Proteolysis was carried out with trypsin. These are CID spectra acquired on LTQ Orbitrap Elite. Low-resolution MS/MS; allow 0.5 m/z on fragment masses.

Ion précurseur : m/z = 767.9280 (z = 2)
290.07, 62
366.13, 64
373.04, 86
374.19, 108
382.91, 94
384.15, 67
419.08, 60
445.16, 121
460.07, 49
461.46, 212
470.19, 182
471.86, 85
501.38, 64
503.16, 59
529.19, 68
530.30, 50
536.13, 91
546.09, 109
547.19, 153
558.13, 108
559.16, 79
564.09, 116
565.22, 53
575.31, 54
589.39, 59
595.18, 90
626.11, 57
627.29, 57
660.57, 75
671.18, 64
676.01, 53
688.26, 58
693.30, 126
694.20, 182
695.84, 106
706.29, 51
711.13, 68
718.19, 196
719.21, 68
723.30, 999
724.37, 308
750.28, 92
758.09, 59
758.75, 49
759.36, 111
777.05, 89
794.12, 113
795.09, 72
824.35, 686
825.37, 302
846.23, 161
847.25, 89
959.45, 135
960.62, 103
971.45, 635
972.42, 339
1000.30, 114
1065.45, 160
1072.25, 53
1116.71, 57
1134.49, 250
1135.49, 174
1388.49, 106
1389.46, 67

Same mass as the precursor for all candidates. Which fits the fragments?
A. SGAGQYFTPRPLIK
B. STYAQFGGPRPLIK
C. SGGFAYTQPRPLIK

Pick A, SGAGQYFTPRPLIK.

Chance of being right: 0.99
Identified fragments: 373.04 a(5) or y(3); 382.91 b(5)-18; 470.19 y(4); 536.13 a(6); 546.09 b(6)-18; 547.19 b(6)-17; 564.09 b(6); 565.22 b(6) iso1; 694.20 b(7)-17; 695.84 y(12)^2; 706.29 y(6)-17; 711.13 b(7); 723.30 y(6); 724.37 y(6) iso1; 758.75 prec-18^2; 794.12 b(8)-18; 795.09 b(8)-18 iso1; 824.35 y(7); 825.37 y(7) iso1; 971.45 y(8); 972.42 y(8) iso1; 1065.45 b(10); 1134.49 y(9); 1135.49 y(9) iso1; 1388.49 b(13); 1389.46 b(13) iso1